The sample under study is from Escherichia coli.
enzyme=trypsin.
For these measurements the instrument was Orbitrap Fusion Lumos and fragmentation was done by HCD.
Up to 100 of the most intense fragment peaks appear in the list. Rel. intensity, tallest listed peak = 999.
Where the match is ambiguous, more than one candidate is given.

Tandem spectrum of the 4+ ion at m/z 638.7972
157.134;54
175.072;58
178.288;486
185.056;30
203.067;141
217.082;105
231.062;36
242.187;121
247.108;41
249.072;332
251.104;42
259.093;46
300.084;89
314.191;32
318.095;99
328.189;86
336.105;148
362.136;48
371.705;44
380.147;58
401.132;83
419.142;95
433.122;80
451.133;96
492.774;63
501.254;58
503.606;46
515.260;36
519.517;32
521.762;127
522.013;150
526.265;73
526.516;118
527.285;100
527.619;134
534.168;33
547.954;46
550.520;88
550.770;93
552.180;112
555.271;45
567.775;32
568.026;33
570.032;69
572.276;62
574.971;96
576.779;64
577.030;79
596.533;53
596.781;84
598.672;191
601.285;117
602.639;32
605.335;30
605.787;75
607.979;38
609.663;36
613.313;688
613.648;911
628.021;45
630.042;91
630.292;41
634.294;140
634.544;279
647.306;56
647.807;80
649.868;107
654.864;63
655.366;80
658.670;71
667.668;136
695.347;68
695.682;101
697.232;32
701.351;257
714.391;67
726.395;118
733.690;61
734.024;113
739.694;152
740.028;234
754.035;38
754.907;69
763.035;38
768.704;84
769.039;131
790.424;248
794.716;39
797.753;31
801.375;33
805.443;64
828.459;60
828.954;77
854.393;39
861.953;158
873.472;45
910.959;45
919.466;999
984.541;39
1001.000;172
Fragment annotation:
  249.07 y2
  336.11 y3
  451.13 y4
  552.18 y5
  655.37 b5
  328.19 b5(2+)
  371.71 b6(2+)
  984.54 b9
  492.77 b9(2+)
  605.34 b11(2+)
  654.86 b12(2+)
  726.40 b13(2+)
  754.91 b14(2+)
  503.61 b14(3+)
  790.42 b15(2+)
  527.29 b15(3+)
  861.95 b16(2+)
  574.97 b16(3+)
  919.47 b17(2+)
  613.31 b17(3+)
  1001.00 b18(2+)
  667.67 b18(3+)
  701.35 b19(3+)
  739.69 b20(3+)
  768.70 b21(3+)
  231.06 y2-H2O
  318.10 y3-H2O
  433.12 y4-H2O
  534.17 y5-H2O
  697.23 y6-H2O
  910.96 b17-NH3(2+)
  634.29 p-H2O(4+)
  634.54 p-NH3(4+)
  175.07 internal-DS-CO
  185.06 internal-DS-H2O
  203.07 internal-DS
  217.08 internal-TD
  259.09 internal-E[Methyl]D
  362.14 internal-DYT-H2O
  380.15 internal-DYT
  419.14 internal-TDSD
  527.62 b15(3+) M+1
  613.65 b17(3+) M+1
  740.03 b20(3+) M+1
  769.04 b21(3+) M+1
Proposed peptide: RFHTLSGGKPQVE[Methyl]GAE[Methyl]DYTDSDD
Est. probability: 85%
Also possible: another sequence or form (15%)
Mods: methylation on E13 and methylation on E16 | Chemical formula: C108H162N30O42 | Cleavages seen: 14 of 22 | Precursor neutral mass: 2551.160 Da | Stretches of unproven order: R1-L5, G7-K9, P10-Q11